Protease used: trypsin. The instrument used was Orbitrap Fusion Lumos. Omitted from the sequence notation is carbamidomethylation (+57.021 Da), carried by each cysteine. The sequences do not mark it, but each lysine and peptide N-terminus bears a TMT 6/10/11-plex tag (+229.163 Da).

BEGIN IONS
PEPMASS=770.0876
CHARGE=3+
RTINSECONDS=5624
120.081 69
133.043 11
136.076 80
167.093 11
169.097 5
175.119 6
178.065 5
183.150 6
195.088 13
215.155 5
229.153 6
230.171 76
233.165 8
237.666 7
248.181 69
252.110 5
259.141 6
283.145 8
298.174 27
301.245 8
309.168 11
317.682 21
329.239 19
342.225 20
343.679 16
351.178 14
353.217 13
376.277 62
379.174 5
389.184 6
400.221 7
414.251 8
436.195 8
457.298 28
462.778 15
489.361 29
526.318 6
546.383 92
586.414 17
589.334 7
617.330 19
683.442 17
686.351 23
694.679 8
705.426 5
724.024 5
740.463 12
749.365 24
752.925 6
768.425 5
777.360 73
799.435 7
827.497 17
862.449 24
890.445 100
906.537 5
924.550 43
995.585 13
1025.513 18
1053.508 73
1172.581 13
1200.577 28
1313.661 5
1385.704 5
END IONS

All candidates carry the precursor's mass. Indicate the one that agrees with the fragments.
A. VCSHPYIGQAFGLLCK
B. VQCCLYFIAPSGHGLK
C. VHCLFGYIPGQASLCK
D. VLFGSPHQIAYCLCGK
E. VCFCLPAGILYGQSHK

The answer is VQCCLYFIAPSGHGLK, option B. b and y ions matched in the spectrum: 2 for A, 19 for B, 2 for C, 2 for D and 2 for E.

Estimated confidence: 99%
Assigned peaks:
- 376.277: y(1)
- 489.361: y(2)
- 546.383: y(3)
- 683.442: y(4)
- 342.225: y(4) 2+
- 740.463: y(5)
- 827.497: y(6)
- 414.251: y(6) 2+
- 924.550: y(7)
- 462.778: y(7) 2+
- 995.585: y(8)
- 329.239: b(1)
- 457.298: b(2)
- 617.330: b(3)
- 777.360: b(4)
- 890.445: b(5)
- 1053.508: b(6)
- 1200.577: b(7)
- 1313.661: b(8)
- 906.537: y(7)-H2O
- 301.245: a(1)
- 589.334: a(3)
- 749.365: a(4)
- 862.449: a(5)
- 1025.513: a(6)
- 1172.581: a(7)
- 167.093: internal-GH-CO
- 169.097: internal-AP
- 195.088: internal-GH
- 252.110: internal-GHG
- 379.174: internal-PSGH
- 436.195: internal-PSGHG
- 120.081: F immonium
- 133.043: C(cam) immonium
- 136.076: Y immonium
- 230.171: cleaved tag